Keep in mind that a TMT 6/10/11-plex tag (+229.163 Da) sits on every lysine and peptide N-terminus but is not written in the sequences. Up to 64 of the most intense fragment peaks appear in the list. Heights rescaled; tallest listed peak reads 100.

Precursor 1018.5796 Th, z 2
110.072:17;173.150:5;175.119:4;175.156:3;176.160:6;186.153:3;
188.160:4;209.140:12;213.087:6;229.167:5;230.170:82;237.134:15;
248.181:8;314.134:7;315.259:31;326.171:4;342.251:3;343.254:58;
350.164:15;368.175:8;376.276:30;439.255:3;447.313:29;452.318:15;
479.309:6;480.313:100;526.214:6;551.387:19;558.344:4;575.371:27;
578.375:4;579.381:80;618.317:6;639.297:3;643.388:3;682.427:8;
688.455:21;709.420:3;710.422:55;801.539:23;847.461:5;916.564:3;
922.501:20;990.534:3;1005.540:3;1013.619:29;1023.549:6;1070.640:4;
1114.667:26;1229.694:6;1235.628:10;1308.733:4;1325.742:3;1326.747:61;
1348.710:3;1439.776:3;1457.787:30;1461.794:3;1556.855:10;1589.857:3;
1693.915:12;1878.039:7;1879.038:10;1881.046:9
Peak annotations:
* 110.072 = H immonium
* 209.140 = int. HV-CO
* 213.087 = int. PD
* 230.170 = tag ion
* 237.134 = int. HV
* 314.134 = int. PDT
* 315.259 = a1
* 326.171 = int. PDI
* 343.254 = b1
* 368.175 = int. HVM
* 376.276 = y1
* 439.255 = int. PDIL
* 447.313 = y2
* 452.318 = a2
* 480.313 = b2
* 526.214 = int. PDTPD
* 551.387 = a3
* 558.344 = y3-NH3
* 575.371 = y3
* 579.381 = b3
* 618.317 = b9++
* 639.297 = int. PDTPDI
* 682.427 = a4
* 688.455 = y4
* 710.422 = b4
* 801.539 = y5
* 847.461 = y13++
* 916.564 = y6
* 922.501 = b6
* 1005.540 = b7-H2O
* 1013.619 = y7
* 1023.549 = b7
* 1114.667 = y8
* 1229.694 = y9
* 1235.628 = b9
* 1308.733 = y10-H2O
* 1326.747 = y10
* 1348.710 = b10
* 1439.776 = y11-H2O
* 1457.787 = y11
* 1461.794 = b11
* 1556.855 = y12
* 1589.857 = b12
* 1693.915 = y13
Leading candidate: IHVMPDTPDILQAK - very strong, 99%
PTMs: only the fixed ones; Molecular formula: C86[13C]8H156N20[15N]2O25S; Precursor mass error: -4.7 ppm; Share of listed intensity explained: 89%; Bonds covered: 13 of 13; Protein match: Nebulin (NEB, F6U1P4); Species: Equus caballus; Neutral mass: 2035.145 Da; Stretches of unproven order: none

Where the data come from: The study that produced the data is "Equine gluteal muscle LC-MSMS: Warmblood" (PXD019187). Sample species: Equus caballus. Recorded for this sample: strain: Warmblood; material: gluteus medius muscle; mixed groups: myofibrillar myopathy and control horses in one TMT10 set; extract: RIPA buffer protein extract, tryptic peptides. Digest: trypsin. Acquired on Q Exactive HF.